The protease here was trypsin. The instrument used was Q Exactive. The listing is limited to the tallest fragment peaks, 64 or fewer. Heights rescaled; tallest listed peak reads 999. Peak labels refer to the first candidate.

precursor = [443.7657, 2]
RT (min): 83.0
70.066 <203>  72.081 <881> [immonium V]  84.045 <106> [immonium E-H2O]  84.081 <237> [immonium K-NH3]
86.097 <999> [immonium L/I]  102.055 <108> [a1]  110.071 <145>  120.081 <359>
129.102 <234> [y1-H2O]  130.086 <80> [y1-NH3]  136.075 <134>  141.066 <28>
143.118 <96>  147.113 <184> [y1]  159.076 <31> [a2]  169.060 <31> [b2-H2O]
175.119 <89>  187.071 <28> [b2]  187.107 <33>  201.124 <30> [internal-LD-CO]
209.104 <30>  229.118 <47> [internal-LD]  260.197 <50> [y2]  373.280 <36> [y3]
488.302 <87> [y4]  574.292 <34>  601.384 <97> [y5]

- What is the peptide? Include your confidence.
  EGVLDLLK [0.99]

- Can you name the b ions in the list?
  b2.